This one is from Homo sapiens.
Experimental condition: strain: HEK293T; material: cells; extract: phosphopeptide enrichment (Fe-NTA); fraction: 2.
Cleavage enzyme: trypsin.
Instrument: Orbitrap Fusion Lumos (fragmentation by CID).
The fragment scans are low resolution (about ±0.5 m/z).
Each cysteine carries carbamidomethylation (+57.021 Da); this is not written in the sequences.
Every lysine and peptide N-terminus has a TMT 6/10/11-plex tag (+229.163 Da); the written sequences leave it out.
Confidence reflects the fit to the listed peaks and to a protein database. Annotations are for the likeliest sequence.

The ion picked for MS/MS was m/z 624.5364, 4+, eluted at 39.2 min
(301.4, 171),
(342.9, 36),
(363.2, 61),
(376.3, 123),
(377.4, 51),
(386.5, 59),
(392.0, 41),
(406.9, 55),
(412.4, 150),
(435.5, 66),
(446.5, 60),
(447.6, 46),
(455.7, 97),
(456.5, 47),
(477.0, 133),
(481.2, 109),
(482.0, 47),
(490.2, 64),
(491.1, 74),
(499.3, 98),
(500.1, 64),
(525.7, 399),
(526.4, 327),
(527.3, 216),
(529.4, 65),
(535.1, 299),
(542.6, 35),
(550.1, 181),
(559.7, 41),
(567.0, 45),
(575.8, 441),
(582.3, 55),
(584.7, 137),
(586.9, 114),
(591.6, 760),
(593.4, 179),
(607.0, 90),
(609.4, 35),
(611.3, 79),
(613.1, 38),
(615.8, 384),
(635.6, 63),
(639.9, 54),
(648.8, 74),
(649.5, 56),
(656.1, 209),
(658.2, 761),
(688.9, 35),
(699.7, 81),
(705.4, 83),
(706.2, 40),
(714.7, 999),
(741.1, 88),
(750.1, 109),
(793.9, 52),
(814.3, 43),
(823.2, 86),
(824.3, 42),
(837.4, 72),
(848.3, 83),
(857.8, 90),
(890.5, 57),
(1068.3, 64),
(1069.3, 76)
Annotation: 376.3 y1 +K, 550.1 y7^2, 593.4 y8^2 +S, 658.2 y9^2 +E, 714.7 y10^2 +I, 823.2 b5, 455.7 b6^2 +S, 1068.3 b8 +SA, 591.6 b9^2 +I, 656.1 b10^2 +E, 699.7 b11^2 +S, 857.8 b14^2 +TQS, 342.9 y4-H3PO4^2, 386.5 y5-H3PO4^2, 705.4 y10-H2O^2, 607.0 b10-H3PO4^2, 848.3 b14-H2O^2, 301.4 y3^2 or b1, 412.4 b5^2 or b2-H2O, 741.1 b12-H2O^2 or y11-H2O^2, 750.1 y11^2 or b12^2, 824.3 b5 iso1
Call: AES(+79.97)PESSAIESTQST(+79.97)PQK - 65%; or AES(+79.97)PESSAIESTQS(+79.97)TPQK - 15%; or AES(+79.97)PESSAIEST(+79.97)QSTPQK - 5%; or AES(+79.97)PESS(+79.97)AIESTQSTPQK - 5%
The peaks do not settle the modification site.
Protein: Sister chromatid cohesion protein PDS5 homolog B (PDS5B, Q9NTI5) | Location: 1356-1373 | Protein's organism: Homo sapiens | Observed mass: 2494.116 Da